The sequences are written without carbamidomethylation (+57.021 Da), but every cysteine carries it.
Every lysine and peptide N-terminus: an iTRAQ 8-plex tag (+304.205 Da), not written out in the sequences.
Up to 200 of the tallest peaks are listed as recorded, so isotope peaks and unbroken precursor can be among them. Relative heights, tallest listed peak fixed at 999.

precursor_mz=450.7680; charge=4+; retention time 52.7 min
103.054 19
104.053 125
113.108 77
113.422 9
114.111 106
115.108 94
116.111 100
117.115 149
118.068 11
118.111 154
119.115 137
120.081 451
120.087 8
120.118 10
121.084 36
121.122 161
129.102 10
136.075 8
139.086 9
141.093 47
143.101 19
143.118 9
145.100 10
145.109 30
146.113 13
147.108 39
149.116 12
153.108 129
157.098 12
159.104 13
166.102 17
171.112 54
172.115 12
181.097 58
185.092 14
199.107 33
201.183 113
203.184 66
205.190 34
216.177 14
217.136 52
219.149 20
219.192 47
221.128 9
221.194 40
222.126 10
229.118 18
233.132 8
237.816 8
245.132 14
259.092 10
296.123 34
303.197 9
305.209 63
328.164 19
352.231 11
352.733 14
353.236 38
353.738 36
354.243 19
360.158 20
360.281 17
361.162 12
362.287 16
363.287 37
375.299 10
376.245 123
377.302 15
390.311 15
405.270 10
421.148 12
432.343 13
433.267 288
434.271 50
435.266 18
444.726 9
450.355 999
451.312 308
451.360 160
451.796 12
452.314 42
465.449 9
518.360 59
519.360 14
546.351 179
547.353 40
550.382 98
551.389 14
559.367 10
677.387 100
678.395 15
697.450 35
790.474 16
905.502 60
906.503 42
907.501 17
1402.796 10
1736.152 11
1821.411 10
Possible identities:
- AGIMLDPTFVK - 99%
Molecular formula: C69[13C]14H138N18[15N]2O21S; Mass error: -2.6 ppm; Explained intensity: 45%; Cleavages seen: 8 of 10; Precursor neutral mass: 1799.043 Da; Order not shown by the fragments: P7-T8, V10-K11
Explained peaks: 433.267 is b2, 546.351 is b3, 121.122 is tag reporter, 118.111 is tag reporter, 117.115 is tag reporter, 119.115 is tag reporter, 104.053 is immonium M, 376.245 is b1, 114.111 is tag reporter, 116.111 is tag reporter, 677.387 is b4, 550.382 is y2, 115.108 is tag reporter, 113.108 is tag reporter, 305.209 is tag ion, 905.502 is b6, 518.360 is a3, 181.097 is int PT-H2O, 171.112 is int GI, 217.136 is int IM-CO, 434.271 is b2+i, 906.503 is b6+i, 547.353 is b3+i, 697.450 is y3, 199.107 is int PT, 360.158 is int MLD, 229.118 is int LD, 907.501 is b6+2i, 790.474 is b5, 678.395 is b4+i, 245.132 is int IM, 551.389 is y2+i, 519.360 is a3+i, 172.115 is int GI+i, 120.118 is tag reporter, 405.270 is a2, 143.118 is int GI-CO

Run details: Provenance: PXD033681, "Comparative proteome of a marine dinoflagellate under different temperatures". The sample was prepared from Prorocentrum donghaiense. Experimental condition: material: cells; medium: K medium in filtered seawater (30 psu); itraq mix: 19, 22, 25 and 28 °C, two biological replicates each. Proteolytic enzyme: trypsin. Fragmentation: HCD; instrument: Q Exactive.